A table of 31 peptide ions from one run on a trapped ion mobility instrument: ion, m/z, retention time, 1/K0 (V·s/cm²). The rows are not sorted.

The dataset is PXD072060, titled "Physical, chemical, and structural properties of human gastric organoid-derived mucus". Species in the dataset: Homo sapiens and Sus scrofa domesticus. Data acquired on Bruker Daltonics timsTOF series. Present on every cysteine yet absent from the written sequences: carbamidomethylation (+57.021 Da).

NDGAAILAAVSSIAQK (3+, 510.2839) RT 54.1 min; 1/K0 = 0.832
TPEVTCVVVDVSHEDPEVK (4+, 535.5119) RT 41.0 min; 1/K0 = 0.784
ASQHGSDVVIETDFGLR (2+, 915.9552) RT 39.3 min; 1/K0 = 1.055
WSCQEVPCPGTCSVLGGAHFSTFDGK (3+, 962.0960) RT 47.2 min; 1/K0 = 0.957
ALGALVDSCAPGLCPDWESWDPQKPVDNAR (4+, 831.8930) RT 57.3 min; 1/K0 = 0.954
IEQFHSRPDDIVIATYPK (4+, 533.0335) RT 36.2 min; 1/K0 = 0.801
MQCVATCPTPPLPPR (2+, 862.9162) RT 31.1 min; 1/K0 = 1.055
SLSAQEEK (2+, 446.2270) RT 3.6 min; 1/K0 = 0.776
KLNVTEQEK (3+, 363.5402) RT 7.4 min; 1/K0 = 0.696
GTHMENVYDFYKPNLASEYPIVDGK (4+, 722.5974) RT 50.7 min; 1/K0 = 0.898
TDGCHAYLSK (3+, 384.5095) RT 8.4 min; 1/K0 = 0.710
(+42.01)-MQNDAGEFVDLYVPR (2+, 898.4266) RT 55.1 min; 1/K0 = 1.059
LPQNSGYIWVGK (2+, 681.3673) RT 34.0 min; 1/K0 = 0.921
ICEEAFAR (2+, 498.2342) RT 18.0 min; 1/K0 = 0.804
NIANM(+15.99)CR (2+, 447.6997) RT 10.7 min; 1/K0 = 0.752
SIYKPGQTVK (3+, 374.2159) RT 12.4 min; 1/K0 = 0.711
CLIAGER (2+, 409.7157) RT 12.5 min; 1/K0 = 0.735
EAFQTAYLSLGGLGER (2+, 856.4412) RT 49.4 min; 1/K0 = 1.037
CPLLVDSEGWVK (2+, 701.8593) RT 41.9 min; 1/K0 = 0.947
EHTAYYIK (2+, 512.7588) RT 12.4 min; 1/K0 = 0.833
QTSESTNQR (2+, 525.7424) RT 1.7 min; 1/K0 = 0.815
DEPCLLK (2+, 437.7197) RT 19.2 min; 1/K0 = 0.755
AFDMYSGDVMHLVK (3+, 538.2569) RT 46.7 min; 1/K0 = 0.812
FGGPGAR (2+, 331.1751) RT 5.2 min; 1/K0 = 0.677
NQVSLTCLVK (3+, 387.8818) RT 33.5 min; 1/K0 = 0.673
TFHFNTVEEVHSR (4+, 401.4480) RT 26.9 min; 1/K0 = 0.717
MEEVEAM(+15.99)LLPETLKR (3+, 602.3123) RT 40.7 min; 1/K0 = 0.842
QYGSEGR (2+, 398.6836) RT 2.1 min; 1/K0 = 0.769
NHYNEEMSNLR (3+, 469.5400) RT 17.6 min; 1/K0 = 0.750
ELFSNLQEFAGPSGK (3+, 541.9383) RT 45.5 min; 1/K0 = 0.786
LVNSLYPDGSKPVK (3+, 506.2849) RT 24.4 min; 1/K0 = 0.777